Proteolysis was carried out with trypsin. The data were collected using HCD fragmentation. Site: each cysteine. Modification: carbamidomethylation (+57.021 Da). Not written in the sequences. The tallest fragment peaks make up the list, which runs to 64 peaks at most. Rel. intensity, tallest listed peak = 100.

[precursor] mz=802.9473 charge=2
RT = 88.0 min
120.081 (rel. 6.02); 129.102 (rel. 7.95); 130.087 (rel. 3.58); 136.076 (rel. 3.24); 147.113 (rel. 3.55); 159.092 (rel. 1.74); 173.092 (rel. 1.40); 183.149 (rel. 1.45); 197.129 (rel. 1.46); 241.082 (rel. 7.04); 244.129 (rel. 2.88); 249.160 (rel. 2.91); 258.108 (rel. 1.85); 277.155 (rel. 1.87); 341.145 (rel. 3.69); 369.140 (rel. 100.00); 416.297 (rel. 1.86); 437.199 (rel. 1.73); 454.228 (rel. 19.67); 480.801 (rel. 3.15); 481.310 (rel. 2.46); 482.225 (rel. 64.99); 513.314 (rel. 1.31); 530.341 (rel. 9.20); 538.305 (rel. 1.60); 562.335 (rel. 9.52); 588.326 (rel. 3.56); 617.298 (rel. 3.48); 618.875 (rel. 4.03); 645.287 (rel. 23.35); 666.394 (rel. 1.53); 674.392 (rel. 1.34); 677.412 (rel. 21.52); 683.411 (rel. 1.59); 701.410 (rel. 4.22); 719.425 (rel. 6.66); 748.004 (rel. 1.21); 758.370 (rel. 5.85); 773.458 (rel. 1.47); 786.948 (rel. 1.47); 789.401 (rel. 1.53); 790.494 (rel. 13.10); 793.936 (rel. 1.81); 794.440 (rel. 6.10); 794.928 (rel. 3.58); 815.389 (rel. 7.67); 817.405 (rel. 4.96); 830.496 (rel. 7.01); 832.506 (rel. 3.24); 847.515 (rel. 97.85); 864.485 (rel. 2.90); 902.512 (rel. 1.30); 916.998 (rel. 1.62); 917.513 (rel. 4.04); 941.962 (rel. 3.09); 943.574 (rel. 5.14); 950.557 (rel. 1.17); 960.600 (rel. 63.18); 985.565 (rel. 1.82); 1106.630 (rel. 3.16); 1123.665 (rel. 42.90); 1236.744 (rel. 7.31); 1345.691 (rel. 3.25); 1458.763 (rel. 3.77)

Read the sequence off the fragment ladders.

Neutral precursor mass: 1603.880 Da, from m/z 802.9473 at charge 2+.

The y series is read from the C-terminus and starts from water plus a proton (19.018):
y1 147.113: +128.095 = K
y3 416.297: +269.184 = a gap (could be L/I + R, in either order)
y4 530.341: +114.044 = N
y5 677.412: +147.071 = F
y6 790.494: +113.082 = L/I
y7 847.515: +57.021 = G
y8 960.600: +113.085 = L/I
y9 1123.665: +163.065 = Y
y10 1236.744: +113.079 = L/I
Step from the final y ion to the whole peptide (MH+): 368.14 = an unassigned stretch

b-ion ladder, read starting at the N-terminus, from a single proton (1.007):
b 241.082: +240.075 = an unassigned stretch
b 369.140: +128.058 = Q
b 482.225: +113.085 = L/I
b 645.287: +163.062 = Y
b 758.370: +113.083 = L/I
b 815.389: +57.019 = G
b 1345.691: +530.302 = an unassigned stretch
b 1458.763: +113.072 = L/I
What remains between the final b ion and the whole peptide (MH+, less water)? 128.11 = K

Joining the ladders at b 1345.691 and y 416.297: 156.09 = R

What the steps support is [240.075 Da]QLYLGLFNRLK; they leave the rest open. L = Leu or Ile.

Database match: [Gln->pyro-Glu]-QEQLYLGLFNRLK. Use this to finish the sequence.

240.075 = [Gln->pyro-Glu]-QE (calculated 240.075)
Peptide mass: 1603.872 Da (calculated).

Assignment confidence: almost certain
Assigned peaks: 147.11 is y1 | 416.30 is y3 | 530.34 is y4 | 677.41 is y5 | 790.49 is y6 | 847.52 is y7 | 960.60 is y8 | 480.80 is y8 2+ | 1123.67 is y9 | 562.34 is y9 2+ | 1236.74 is y10 | 618.88 is y10 2+ | 241.08 is b2 | 369.14 is b3 | 482.23 is b4 | 645.29 is b5 | 758.37 is b6 | 815.39 is b7 | 1345.69 is b11 | 1458.76 is b12 | 129.10 is y1-H2O | 130.09 is y1-NH3 | 513.31 is y4-NH3 | 830.50 is y7-NH3 | 943.57 is y8-NH3 | 1106.63 is y9-NH3 | 674.39 is y11-NH3 2+ | 341.15 is a3 | 454.23 is a4 | 793.94 is precursor-H2O 2+ | 249.16 is internal LY-CO | 258.11 is internal EQ | 277.16 is internal LY | 120.08 is Imm-F | 136.08 is Imm-Y